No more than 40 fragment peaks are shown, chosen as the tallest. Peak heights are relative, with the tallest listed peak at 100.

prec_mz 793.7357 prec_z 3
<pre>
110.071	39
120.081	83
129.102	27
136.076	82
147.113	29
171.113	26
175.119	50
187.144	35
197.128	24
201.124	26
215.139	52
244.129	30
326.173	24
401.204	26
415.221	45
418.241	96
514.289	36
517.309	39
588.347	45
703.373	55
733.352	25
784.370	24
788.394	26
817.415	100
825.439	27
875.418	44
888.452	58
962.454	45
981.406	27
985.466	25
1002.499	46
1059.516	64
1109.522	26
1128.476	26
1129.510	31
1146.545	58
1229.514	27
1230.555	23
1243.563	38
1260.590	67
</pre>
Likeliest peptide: LTEAVVTEYLNSGNANDAVSGVR
Confidence in the match: very high, 99%
Modified residues: none | Calculated mass: 2378.1714 Da | Precursor error: +5.8 ppm | Share of listed intensity explained: 70% | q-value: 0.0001 | Order not shown by the fragments: L1-T2, E3-A4, V6-L10, S20-V22
Fragment matches: imm Y = 136.08; internal AV = 171.11; y1 = 175.12; a2 = 187.14; b2-H2O = 197.13; internal VT = 201.12; b2 = 215.14; internal VSG = 244.13; b3-H2O = 326.17; internal TEAV = 401.20; b4 = 415.22; y4 = 418.24; b5 = 514.29; y5 = 517.31; y6 = 588.35; y7 = 703.37; y8 = 817.42; b8-H2O = 825.44; y9 = 888.45; y10-NH3 = 985.47; y10 = 1002.50; y11 = 1059.52; y12 = 1146.55; y13-NH3 = 1243.56; y13 = 1260.59

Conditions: The analysed material came from Rattus norvegicus. Recorded for this sample: strain: BXH6 recombinant inbred; material: liver; genotype: Tuft1 nonsense mutant. Protein cleavage by trypsin. Instrument = Orbitrap Exploris 480; fragmentation = HCD.